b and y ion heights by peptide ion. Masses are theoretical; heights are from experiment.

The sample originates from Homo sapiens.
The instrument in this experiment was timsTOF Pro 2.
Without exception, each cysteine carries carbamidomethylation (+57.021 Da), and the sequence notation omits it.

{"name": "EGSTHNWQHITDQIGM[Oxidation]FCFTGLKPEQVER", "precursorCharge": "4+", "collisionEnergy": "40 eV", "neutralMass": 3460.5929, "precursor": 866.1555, "mz_array": [499.79,539.23,595.77,646.29,660.33,703.81,757.38,824.38,879.42,907.93,940.39,998.56,1028.50,1077.45,1136.54,1153.49,1232.53,1303.70,1401.64], "intensity_array": [27,78,56,100,63,80,78,56,45,68,61,51,61,54,25,17,79,56,6], "assignment": ["y8 2+","b9 2+","b10 2+","b11 2+","y5","b12 2+","y6","b14 2+","y14 2+","y15 2+","b8","y8","y17 2+","b9","y19 2+","b19 2+","b21 2+","y11","b24 2+"]}

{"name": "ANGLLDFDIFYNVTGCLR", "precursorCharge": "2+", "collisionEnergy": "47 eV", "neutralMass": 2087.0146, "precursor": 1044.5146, "mz_array": [356.19,469.28,584.30,606.30,705.37,731.37,819.41,846.40,959.48,982.48,1106.55,1129.55,1242.63,1357.66,1482.73], "intensity_array": [74,69,54,75,33,49,58,61,54,100,23,78,22,37,48], "assignment": ["b4","b5","b6","y5","y6","b7","y7","b8","b9","y8","b10","y9","y10","y11","b13"]}

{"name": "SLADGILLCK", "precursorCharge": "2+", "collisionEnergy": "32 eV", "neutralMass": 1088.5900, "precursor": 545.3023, "mz_array": [272.16,307.14,387.19,420.23,444.21,533.31,557.29,646.40,670.38,703.42,818.44,889.48,943.49], "intensity_array": [41,70,25,30,17,27,14,22,14,68,17,100,6], "assignment": ["b3","y2","b4","y3","b5","y4","b6","y5","b7","y6","y7","y8","b9"]}

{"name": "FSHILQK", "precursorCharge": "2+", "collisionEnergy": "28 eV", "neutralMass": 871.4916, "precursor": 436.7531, "mz_array": [275.17,372.17,388.26,501.34,598.33,638.40,725.43], "intensity_array": [15,65,50,82,33,69,100], "assignment": ["y2","b3","y3","y4","b5","y5","y6"]}

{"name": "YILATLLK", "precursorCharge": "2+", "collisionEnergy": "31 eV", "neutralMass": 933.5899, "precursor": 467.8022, "mz_array": [260.20,277.15,373.28,461.28,474.33,545.37,562.32,658.45,675.41,771.53], "intensity_array": [19,19,38,26,28,100,4,74,24,71], "assignment": ["y2","b2","y3","b4","y4","y5","b5","y6","b6","y7"]}

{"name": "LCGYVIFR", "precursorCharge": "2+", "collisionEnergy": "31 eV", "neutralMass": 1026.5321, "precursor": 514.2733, "mz_array": [274.12,435.27,534.34,697.40,754.42,914.46], "intensity_array": [41,100,39,50,76,48], "assignment": ["b2","y3","y4","y5","y6","y7"]}

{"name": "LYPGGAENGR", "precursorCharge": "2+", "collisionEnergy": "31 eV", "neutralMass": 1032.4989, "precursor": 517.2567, "mz_array": [232.14,346.18,431.23,546.26,603.28,757.36,920.42], "intensity_array": [6,37,87,69,62,28,100], "assignment": ["y2","y3","b4","y5","y6","y8","y9"]}

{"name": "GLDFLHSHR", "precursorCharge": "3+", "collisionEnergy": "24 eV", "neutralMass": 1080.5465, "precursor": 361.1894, "mz_array": [268.64,312.18,325.18,398.71,399.21,456.23,536.27,649.35,796.42], "intensity_array": [64,58,56,62,42,66,100,32,11], "assignment": ["y4 2+","y2","y5 2+","y6 2+","y3","y7 2+","y4","y5","y6"]}

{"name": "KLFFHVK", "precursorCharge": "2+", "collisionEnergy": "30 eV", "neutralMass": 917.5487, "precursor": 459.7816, "mz_array": [242.19,383.24,389.25,530.31,536.32,673.38,677.38,772.45,790.46], "intensity_array": [33,38,34,40,27,67,100,19,63], "assignment": ["b2","y3","b3","y4","b4","b5","y5","b6","y6"]}